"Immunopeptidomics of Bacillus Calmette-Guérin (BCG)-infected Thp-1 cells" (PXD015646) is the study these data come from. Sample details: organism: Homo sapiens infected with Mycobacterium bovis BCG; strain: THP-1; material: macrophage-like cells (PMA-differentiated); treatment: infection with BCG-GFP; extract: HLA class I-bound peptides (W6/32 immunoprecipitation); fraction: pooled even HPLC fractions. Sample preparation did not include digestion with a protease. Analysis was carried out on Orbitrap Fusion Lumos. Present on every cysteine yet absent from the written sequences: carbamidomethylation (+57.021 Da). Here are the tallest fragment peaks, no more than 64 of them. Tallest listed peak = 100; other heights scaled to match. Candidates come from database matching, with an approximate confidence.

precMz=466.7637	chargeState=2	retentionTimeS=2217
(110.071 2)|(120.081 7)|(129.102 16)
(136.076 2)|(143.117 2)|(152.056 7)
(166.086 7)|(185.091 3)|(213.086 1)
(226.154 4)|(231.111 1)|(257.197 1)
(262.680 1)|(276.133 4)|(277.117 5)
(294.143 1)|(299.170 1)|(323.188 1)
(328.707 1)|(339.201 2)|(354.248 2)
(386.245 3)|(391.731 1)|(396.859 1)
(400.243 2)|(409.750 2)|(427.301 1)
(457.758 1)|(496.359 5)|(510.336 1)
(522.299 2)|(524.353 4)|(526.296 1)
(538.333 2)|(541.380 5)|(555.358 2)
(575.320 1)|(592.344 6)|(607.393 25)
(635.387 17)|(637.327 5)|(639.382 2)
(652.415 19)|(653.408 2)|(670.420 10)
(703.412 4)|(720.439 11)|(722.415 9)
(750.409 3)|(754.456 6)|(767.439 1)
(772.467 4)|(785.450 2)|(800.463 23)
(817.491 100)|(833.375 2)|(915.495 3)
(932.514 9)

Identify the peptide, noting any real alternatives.
DPKKGIQF
Assignment confidence: 99%

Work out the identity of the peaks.
120.081  imm F
166.086  y1
185.091  a2
213.086  b2
226.154  int(PK)
257.197  int(KK)
276.133  y2-H2O
277.117  y2-NH3
294.143  y2
299.170  int(GIQ)
354.248  int(PKK)
427.301  int(KKGI)
457.758  precursor-H2O++
524.353  int(PKKGI)
526.296  b5
575.320  y5-NH3
592.344  y5
639.382  b6
652.415  int(PKKGIQ)
703.412  y6-NH3
720.439  y6
750.409  b7-NH3
767.439  b7
800.463  y7-NH3
817.491  y7
932.514  precursor

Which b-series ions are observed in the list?
b2, b5, b6 and b7.

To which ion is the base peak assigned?
m/z 817.491 is y7: the last 7 residues (PKKGIQF), charge 1+.